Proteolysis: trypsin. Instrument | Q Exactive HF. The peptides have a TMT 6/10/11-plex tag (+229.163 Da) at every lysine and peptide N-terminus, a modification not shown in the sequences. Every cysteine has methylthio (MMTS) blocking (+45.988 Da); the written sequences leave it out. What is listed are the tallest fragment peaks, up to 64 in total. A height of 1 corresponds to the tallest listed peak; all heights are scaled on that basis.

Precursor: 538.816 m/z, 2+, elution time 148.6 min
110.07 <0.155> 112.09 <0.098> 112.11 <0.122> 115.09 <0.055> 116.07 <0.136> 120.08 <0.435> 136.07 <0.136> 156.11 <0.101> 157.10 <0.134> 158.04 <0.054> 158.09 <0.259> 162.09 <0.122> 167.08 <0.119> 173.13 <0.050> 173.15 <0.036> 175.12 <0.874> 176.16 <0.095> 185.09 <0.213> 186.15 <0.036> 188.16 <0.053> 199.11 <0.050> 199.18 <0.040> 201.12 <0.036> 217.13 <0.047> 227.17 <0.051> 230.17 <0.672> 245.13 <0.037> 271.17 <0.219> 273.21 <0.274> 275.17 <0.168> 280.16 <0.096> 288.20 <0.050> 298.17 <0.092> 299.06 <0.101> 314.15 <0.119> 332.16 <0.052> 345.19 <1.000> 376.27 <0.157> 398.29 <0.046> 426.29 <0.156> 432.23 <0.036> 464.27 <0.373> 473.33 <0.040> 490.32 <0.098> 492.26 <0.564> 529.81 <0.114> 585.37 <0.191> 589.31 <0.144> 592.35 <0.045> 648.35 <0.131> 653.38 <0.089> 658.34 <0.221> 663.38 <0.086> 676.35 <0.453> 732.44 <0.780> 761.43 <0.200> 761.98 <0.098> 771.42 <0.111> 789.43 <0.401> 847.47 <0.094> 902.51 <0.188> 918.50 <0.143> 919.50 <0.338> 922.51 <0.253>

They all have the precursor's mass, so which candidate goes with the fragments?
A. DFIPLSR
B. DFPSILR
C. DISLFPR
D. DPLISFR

B

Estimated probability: 98%
Ions assigned: [(175.12, "y1"), (288.20, "y2"), (585.37, "y5"), (732.44, "y6"), (345.19, "b1"), (492.26, "b2"), (589.31, "b3"), (676.35, "b4"), (789.43, "b5"), (902.51, "b6"), (158.09, "y1-NH3"), (271.17, "y2-NH3"), (658.34, "b4-H2O"), (771.42, "b5-H2O"), (464.27, "a2"), (648.35, "a4"), (761.43, "a5"), (529.81, "p-H2O++"), (157.10, "PS-CO internal"), (167.08, "PS-H2O internal"), (173.13, "SI-CO internal"), (185.09, "PS internal"), (199.18, "IL-CO internal"), (201.12, "SI internal"), (217.13, "FP-CO internal"), (227.17, "IL internal"), (245.13, "FP internal"), (280.16, "PSI-H2O internal"), (298.17, "PSI internal"), (314.15, "FPS-H2O internal"), (332.16, "FPS internal"), (112.09, "imm. R-NH3"), (120.08, "imm. F"), (230.17, "tag ion")]